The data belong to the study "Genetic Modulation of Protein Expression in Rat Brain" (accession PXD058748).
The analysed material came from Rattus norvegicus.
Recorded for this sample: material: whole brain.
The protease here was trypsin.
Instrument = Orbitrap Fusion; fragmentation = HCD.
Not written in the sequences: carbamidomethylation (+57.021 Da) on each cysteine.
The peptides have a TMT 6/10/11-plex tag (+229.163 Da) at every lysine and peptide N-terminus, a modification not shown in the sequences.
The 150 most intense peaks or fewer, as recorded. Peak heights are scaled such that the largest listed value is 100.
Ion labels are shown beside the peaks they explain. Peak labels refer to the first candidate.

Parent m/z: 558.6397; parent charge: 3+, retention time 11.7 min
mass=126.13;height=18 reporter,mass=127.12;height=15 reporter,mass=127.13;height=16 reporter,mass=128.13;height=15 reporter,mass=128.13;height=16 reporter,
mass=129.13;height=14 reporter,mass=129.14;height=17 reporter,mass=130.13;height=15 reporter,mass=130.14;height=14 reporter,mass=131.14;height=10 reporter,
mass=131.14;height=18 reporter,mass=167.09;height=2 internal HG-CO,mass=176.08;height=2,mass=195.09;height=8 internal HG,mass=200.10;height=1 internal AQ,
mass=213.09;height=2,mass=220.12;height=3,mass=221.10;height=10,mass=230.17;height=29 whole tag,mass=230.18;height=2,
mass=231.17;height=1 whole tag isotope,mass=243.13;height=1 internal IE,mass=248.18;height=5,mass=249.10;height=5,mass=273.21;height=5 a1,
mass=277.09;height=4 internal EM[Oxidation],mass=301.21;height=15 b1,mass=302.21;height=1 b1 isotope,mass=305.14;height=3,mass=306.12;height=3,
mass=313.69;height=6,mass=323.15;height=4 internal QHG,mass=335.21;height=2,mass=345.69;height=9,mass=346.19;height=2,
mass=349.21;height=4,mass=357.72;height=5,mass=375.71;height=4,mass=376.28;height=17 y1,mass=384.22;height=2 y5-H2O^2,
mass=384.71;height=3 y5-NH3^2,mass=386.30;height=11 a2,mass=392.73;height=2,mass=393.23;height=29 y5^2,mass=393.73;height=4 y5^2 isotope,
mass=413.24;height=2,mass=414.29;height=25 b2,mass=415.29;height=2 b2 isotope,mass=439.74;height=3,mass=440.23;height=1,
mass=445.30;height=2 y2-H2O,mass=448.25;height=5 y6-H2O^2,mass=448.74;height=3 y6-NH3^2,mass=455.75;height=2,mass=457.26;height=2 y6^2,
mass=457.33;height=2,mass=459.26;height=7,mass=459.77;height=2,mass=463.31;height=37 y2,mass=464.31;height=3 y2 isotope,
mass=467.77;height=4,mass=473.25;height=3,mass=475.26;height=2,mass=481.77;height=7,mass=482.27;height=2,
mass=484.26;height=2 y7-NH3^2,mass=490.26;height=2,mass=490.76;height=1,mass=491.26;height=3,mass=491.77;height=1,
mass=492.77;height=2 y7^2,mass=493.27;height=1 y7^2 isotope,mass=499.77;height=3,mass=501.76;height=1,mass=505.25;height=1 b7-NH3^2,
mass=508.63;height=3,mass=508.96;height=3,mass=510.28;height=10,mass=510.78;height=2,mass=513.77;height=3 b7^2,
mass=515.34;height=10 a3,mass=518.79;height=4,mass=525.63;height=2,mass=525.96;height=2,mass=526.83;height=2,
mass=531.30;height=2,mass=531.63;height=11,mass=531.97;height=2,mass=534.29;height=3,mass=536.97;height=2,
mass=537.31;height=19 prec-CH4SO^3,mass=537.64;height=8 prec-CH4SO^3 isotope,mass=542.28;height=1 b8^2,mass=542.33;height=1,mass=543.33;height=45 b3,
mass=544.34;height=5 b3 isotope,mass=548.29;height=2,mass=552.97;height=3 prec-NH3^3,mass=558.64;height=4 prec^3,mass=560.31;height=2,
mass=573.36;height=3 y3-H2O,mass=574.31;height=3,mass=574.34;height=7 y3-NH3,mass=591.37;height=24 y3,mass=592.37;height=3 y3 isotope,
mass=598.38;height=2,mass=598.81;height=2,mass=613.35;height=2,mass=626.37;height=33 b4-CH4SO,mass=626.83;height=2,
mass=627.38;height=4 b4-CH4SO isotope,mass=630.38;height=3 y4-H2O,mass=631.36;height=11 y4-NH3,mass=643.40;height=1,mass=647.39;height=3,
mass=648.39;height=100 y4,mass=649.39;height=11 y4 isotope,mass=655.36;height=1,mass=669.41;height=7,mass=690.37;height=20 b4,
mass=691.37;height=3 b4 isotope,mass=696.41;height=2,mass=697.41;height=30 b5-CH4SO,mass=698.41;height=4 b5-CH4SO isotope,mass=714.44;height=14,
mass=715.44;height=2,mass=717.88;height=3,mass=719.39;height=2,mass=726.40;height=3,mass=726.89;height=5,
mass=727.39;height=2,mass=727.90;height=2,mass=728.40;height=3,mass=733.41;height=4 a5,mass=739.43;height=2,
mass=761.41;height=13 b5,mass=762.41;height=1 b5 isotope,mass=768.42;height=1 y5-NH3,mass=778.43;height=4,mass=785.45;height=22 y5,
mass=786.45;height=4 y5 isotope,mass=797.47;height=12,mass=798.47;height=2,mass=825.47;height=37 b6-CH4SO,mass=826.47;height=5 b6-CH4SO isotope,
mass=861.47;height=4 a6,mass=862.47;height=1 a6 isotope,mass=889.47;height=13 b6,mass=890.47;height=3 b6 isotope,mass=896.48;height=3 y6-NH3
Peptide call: AIEM[Oxidation]AQHGQSK 99%
Theoretical neutral mass: 1672.8972 Da | Error: +0.0 ppm